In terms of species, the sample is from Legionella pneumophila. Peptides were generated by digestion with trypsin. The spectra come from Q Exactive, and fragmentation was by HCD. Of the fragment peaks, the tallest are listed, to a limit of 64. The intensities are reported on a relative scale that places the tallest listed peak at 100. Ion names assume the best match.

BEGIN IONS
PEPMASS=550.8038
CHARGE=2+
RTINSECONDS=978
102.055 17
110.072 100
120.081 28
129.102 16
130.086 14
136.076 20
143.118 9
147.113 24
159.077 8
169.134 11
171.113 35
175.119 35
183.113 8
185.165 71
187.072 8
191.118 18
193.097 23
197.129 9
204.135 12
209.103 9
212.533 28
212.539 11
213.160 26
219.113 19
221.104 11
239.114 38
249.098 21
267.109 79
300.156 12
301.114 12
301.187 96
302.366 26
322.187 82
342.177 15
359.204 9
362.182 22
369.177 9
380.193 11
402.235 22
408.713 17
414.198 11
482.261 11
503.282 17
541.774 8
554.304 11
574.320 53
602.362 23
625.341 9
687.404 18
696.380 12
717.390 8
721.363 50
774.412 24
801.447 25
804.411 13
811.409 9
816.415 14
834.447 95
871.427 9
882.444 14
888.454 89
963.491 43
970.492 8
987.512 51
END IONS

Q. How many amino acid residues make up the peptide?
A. 11 residues.

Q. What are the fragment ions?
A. 147.113 is y1 +K, 204.135 is y2 +G, 301.187 is y3 +P, 402.235 is y4 +T, 503.282 is y5 +T, 574.320 is y6 +A, 687.404 is y7 +L, 801.447 is y8 +N, 987.512 is y10 +GE, 171.113 is b2 +IG, 300.156 is b3 +E, 414.198 is b4 +N, 129.102 is y1-18, 130.086 is y1-17, 970.492 is y10-17, 143.118 is a2, 301.114 is internal-GEN, 102.055 is imm(E)

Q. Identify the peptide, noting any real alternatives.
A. IGENLATTPGK
Estimated probability: 0.99
Probably mixed in: HEIGSAFPSR (2+, m/z 550.78): 175.119 is y1, 267.109 is b2, 359.204 is y3, 380.193 is b3, 721.363 is y7, 834.447 is y8, 963.491 is y9